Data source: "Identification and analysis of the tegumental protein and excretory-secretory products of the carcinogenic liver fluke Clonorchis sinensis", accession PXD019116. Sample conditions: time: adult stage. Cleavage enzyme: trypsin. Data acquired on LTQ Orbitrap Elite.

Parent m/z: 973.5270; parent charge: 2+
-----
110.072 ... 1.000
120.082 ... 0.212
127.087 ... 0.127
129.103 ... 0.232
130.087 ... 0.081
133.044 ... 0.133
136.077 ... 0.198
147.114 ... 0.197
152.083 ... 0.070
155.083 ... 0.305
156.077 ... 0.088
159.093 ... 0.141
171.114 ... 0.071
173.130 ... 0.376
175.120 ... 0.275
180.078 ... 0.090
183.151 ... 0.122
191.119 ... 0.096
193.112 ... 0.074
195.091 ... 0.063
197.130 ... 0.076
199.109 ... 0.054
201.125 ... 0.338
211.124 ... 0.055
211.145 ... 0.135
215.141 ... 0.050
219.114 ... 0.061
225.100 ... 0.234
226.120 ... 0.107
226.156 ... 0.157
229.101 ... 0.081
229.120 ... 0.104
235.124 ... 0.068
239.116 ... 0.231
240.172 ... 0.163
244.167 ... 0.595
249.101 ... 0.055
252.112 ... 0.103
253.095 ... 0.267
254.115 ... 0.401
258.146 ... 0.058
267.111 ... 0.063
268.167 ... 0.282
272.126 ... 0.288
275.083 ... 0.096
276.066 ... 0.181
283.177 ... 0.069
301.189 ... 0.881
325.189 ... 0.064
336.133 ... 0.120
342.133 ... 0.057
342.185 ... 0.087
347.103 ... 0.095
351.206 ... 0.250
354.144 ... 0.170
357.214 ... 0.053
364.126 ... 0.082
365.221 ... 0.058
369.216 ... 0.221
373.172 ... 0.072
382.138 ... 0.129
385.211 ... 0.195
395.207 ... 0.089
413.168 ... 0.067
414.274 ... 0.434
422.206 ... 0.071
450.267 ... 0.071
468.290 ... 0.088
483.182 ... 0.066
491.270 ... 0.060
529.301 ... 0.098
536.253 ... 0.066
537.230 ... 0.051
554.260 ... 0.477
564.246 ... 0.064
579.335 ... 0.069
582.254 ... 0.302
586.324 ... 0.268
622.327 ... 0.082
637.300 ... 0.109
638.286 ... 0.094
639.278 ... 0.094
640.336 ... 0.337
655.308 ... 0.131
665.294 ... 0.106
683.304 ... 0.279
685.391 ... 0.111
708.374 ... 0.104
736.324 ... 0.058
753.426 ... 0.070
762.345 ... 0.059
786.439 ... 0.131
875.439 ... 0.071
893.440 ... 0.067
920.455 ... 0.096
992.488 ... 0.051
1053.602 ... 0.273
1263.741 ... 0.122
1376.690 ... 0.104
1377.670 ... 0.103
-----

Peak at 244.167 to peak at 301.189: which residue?
It works out to 57.022, which fits glycine (G) (residue mass 57.021).

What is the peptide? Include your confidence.
SLEDHTPLPGITVGDIGPK 0.99

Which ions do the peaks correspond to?
110.072,immonium H
129.103,y(1)-18
130.087,y(1)-17
147.114,y(1)
173.130,a(2)
201.125,b(2)
226.156,y(2)-18
244.167,y(2)
258.146,int. TVG
268.167,int. LPG
272.126,int. VGD
283.177,y(3)-18
301.189,y(3)
336.133,int. DHT-18
354.144,int. DHT
364.126,int. EDH-18
365.221,int. PLPG
369.216,int. PGIT
373.172,int. TVGD
382.138,int. EDH
385.211,int. VGDI
414.274,y(4)
450.267,y(9)^2
529.301,y(5)
554.260,a(5)
564.246,b(5)-18
582.254,b(5)
586.324,y(6)
622.327,b(12)-18^2
655.308,a(6)
665.294,b(6)-18
683.304,b(6)
685.391,y(7)
762.345,b(7)-18
786.439,y(8)
875.439,b(8)-18
893.440,b(8)
1053.602,y(11)
1263.741,y(13)

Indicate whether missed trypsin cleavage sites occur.
The peptide contains none.